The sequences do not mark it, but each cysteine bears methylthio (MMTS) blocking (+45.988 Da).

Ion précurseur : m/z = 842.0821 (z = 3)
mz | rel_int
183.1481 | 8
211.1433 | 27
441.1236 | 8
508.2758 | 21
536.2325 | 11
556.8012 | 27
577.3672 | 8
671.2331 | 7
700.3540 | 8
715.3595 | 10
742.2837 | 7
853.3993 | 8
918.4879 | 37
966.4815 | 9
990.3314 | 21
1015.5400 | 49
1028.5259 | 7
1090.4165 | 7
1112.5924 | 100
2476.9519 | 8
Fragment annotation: 577.3672 y5; 918.4879 y8 +PED; 1015.5400 y9 +P; 508.2758 y9++; 1112.5924 y10 +P; 556.8012 y10++; 671.2331 b5; 990.3314 b8 +VAC; 183.1481 internal PL-CO; 211.1433 internal PL; 441.1236 internal CQY; 536.2325 internal PPPED
Best match: VCQYMVACVPLLPPPEDVAFLK
Estimated probability: 0.90
Modifications: only the fixed ones
Elemental formula: C115H182N24O29S5
Precursor mass error: +5.4 ppm
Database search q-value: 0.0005
Protein match: 26S proteasome regulatory subunit RPN1 (RPN1, P38764)
Observed mass: 2523.224 Da

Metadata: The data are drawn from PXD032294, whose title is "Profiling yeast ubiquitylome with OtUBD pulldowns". Sample: Saccharomyces cerevisiae. Conditions of this sample: material: whole cell lysate, affinity pulldown eluate; medium: YPD; time: mid-exponential phase. Digest: trypsin. The mass spectrometer was Q Exactive.